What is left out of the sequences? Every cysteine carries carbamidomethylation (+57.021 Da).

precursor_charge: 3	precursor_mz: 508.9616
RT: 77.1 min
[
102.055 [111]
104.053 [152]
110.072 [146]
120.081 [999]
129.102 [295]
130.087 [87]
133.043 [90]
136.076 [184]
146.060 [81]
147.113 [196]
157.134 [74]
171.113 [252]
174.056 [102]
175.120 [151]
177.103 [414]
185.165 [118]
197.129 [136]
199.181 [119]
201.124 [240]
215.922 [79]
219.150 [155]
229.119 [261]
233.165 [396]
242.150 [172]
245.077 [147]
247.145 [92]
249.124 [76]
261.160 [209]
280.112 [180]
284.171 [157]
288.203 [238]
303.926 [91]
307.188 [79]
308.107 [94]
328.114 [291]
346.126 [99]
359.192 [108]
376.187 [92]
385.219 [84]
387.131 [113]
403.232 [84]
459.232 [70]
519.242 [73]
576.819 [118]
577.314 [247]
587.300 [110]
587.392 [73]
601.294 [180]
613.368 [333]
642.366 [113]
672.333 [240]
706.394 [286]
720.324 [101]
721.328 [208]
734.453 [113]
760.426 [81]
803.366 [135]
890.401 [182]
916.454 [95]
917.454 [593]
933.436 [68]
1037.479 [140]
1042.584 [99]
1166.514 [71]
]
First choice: LGALQGNHFTVVLR
Reliability: near certain
Elemental formula: C69H113N21O18 | Calculated mass: 1523.8572 Da | Matched intensity: 27% | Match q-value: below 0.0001 | Protein match: Pseudouridylate synthase 7 homolog (Pus7, Q91VU7) | Residues: 336-349 | Species: Mus musculus
Peak annotations: 110.072: imm H, 120.081: imm F, 171.113: b(2), 175.120: y(1), 242.150: b(3), 288.203: y(2), 576.819: y(10)-H2O++, 577.314: y(10)-NH3++, 587.392: y(5), 642.366: y(11)++, 706.394: y(13)++, 734.453: y(6), 1042.584: y(9)

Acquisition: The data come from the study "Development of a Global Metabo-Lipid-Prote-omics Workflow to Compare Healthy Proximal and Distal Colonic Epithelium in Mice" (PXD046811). organism=Mus musculus. The sample: genotype: wild type; health: healthy. Digest: trypsin. Data were collected with HCD fragmentation on Q Exactive HF-X.